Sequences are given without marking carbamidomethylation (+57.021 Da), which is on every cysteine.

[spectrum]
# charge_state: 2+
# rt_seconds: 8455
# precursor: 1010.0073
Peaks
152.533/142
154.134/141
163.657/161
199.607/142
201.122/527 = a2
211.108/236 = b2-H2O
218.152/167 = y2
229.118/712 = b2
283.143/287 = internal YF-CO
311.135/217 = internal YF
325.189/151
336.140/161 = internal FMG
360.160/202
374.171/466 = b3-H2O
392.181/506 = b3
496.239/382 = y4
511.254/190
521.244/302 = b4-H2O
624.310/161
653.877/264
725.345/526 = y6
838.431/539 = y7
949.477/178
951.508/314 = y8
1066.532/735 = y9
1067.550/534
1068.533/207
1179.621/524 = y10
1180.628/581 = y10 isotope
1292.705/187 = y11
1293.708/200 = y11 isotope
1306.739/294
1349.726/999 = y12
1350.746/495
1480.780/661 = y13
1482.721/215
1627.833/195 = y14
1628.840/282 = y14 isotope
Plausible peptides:
1. EVYFMGLIDILTQYDAK, 99%
Chemical formula: C94H143N19O28S
Calculated mass: 2018.0071 Da
Error: -3.5 ppm
Bonds covered: 12 of 16
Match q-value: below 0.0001

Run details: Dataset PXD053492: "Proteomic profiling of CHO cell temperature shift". Origin (species): Cricetulus griseus. Recorded for this sample: strain: CHO-K1 (monoclonal antibody producing); material: cells; medium: SFM-II; treatment: 37 °C (no shift). The digestion used trypsin. Spectra were acquired by HCD fragmentation; the instrument was Orbitrap Eclipse.